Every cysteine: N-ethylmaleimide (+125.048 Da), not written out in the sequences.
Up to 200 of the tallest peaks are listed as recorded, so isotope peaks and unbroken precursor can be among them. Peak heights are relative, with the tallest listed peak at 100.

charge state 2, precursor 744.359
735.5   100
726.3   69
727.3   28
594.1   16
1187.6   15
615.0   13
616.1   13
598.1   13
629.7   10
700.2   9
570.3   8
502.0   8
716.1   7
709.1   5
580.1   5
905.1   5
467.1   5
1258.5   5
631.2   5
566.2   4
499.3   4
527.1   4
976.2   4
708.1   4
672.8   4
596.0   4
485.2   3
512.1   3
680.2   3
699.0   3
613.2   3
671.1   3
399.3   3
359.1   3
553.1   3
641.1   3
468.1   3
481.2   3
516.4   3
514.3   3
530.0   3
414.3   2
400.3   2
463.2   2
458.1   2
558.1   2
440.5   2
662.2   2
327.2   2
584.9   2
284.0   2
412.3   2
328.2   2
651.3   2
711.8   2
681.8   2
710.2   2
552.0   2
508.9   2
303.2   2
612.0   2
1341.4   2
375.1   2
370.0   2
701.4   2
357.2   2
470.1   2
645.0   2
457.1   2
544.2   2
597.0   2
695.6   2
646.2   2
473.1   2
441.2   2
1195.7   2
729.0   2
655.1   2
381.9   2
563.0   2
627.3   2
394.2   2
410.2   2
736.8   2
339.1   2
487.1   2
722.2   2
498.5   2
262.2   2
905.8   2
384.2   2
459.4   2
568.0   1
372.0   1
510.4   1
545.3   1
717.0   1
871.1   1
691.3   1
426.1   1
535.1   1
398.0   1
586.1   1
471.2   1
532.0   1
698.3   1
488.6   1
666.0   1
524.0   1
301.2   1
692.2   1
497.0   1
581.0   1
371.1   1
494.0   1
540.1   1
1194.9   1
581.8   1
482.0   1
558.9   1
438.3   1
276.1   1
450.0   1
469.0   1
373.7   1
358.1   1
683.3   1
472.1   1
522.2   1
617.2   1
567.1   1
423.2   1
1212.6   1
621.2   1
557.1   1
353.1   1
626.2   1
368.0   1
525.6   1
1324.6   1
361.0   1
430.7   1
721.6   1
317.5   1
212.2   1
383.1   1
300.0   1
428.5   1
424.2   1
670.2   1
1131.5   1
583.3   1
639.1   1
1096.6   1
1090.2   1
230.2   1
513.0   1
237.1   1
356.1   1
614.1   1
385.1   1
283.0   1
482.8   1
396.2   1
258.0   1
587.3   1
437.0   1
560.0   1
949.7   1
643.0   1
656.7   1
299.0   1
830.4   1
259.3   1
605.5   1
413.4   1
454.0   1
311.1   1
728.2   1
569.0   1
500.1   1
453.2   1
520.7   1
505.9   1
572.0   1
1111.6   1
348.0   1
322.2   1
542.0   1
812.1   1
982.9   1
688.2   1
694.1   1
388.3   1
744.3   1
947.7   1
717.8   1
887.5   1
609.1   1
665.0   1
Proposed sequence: QTAPNAYTEHVEK - 99%
Chemical formula: C64H98N18O23
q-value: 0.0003
Peak assignments:
- b3-NH3, 284.0
- y10++, 594.1
- b11-NH3++ or b11-H2O++, 598.1
- y11++, 629.7
- y5, 641.1
- y12++, 680.2
- precursor-H2O++, 735.5
- y7, 905.1
- y10, 1187.6
- y11, 1258.5

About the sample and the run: The proteins were cleaved with trypsin. Instrument and fragmentation method: Orbitrap Fusion Lumos, CID. MS2 resolution: low (0.5 m/z tolerance).